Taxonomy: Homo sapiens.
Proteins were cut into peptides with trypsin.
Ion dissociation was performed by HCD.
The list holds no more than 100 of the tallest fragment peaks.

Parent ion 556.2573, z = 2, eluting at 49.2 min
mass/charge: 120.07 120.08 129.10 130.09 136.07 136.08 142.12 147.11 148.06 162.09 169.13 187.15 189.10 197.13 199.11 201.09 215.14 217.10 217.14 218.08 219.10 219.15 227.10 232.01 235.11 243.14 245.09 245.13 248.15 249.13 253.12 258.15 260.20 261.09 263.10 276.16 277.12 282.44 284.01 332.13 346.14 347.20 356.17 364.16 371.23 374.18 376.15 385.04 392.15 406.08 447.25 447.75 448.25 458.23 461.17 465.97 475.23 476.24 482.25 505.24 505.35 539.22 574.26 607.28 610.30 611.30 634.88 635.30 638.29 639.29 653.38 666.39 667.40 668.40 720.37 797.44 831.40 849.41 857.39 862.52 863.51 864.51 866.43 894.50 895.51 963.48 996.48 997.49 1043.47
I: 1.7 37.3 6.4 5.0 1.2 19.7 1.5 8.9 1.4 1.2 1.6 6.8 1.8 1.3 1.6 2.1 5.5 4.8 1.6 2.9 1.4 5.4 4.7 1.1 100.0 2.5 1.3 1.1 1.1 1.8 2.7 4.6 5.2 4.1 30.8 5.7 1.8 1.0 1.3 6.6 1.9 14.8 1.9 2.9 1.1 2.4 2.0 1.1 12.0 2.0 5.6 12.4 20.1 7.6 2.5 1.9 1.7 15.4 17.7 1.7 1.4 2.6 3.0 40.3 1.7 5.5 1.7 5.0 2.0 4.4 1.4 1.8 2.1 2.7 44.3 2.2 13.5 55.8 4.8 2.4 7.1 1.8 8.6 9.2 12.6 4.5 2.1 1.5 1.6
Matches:
1. N(deam)FELMEAEK (0.99)
Mods: deamidation on N1; Formula: C48H74N10O18S; Error: +8.7 ppm; Cleavages seen: 8 of 8; From protein: Erlin-1 (ERLIN1, O75477); Protein's organism: Homo sapiens; Neutral mass: 1110.500 Da
Fragment matches: {"147.11": "y1", "276.16": "y2", "347.20": "y3", "476.24": "y4", "607.28": "y5", "720.37": "y6", "849.41": "y7", "996.48": "y8", "263.10": "b2", "392.15": "b3", "505.24": "b4", "129.10": "y1-H2O", "130.09": "y1-NH3", "258.15": "y2-H2O", "458.23": "y4-H2O", "831.40": "y7-H2O", "245.09": "b2-H2O", "235.11": "a2", "364.16": "a3", "201.09": "int. EA", "215.14": "int. EL-CO", "217.14": "int. LM-CO", "243.14": "int. EL", "245.13": "int. LM", "249.13": "int. FE-CO", "261.09": "int. ME", "277.12": "int. FE", "332.13": "int. MEA", "356.17": "int. ELM-H2O", "374.18": "int. ELM", "461.17": "int. MEAE", "120.08": "imm. F"}